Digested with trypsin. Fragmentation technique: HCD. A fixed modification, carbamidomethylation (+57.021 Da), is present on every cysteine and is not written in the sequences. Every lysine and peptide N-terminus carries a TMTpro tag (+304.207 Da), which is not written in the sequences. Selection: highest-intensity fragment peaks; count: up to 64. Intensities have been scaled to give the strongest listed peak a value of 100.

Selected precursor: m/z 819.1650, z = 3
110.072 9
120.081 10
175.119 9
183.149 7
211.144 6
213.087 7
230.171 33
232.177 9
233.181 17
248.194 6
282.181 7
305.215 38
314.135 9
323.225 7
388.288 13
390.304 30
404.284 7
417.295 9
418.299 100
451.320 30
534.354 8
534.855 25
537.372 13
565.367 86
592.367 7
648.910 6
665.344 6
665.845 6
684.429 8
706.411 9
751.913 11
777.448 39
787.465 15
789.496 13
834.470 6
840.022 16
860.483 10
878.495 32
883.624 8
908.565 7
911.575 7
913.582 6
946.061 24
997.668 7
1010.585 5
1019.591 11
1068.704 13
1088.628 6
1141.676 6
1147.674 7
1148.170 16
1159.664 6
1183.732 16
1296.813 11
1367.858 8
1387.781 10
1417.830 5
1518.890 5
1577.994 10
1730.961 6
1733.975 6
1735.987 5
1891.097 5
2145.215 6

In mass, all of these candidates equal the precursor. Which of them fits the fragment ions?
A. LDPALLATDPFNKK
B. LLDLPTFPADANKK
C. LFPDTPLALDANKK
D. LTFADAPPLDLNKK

C
Matched ions (b and y): 5 for A, 10 for B, 23 for C and 5 for D.

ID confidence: 99%
Fragment ions: {"y1": 451.32, "y2": 883.62, "y3": 997.67, "y4": 1068.70, "y4++": 534.86, "y5": 1183.73, "y5++": 592.37, "y6": 1296.81, "y6++": 648.91, "y7": 1367.86, "y7++": 684.43, "y9": 1577.99, "y9++": 789.50, "y10++": 840.02, "y12++": 946.06, "y13++": 1019.59, "b1": 418.30, "b2": 565.37, "b4": 777.45, "b5": 878.50, "b7": 1088.63, "b8": 1159.66, "b10": 1387.78, "y13-H2O++": 1010.59, "b5-H2O": 860.48, "a1": 390.30, "a2": 537.37, "internal PL-CO": 183.15, "internal PL": 211.14, "internal PD": 213.09, "internal PLA": 282.18, "internal PDT": 314.14, "Imm-F": 120.08, "intact tag": 305.22}